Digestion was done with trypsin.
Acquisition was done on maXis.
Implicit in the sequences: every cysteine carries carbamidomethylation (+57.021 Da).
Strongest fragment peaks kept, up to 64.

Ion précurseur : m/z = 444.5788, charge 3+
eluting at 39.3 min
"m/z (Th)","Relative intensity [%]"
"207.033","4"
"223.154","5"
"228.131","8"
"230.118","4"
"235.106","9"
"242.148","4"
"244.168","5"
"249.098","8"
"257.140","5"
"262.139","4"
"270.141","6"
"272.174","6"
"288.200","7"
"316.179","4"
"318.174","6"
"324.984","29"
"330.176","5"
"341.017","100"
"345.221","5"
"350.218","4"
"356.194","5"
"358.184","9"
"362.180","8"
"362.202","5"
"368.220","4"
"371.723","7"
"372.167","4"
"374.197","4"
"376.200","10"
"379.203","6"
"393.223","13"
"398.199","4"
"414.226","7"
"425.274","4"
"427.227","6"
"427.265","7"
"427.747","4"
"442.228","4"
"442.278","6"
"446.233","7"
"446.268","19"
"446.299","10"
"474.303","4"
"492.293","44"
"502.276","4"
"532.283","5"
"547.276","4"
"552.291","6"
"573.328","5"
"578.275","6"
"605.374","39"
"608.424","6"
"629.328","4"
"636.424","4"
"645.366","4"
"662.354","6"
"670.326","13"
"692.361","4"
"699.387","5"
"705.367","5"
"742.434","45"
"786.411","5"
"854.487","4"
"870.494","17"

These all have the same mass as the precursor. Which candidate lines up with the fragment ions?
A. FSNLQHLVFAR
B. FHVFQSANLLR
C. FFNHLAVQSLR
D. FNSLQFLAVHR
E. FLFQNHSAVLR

FSNLQHLVFAR, labeled A.

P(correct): 99%
Annotation: 235.106 -> b(2); 350.218 -> internal-HLV; 356.194 -> internal-NLQ; 371.723 -> y(6)(2+); 376.200 -> y(3)-NH3; 393.223 -> y(3); 492.293 -> y(4); 605.374 -> y(5); 742.434 -> y(6); 870.494 -> y(7)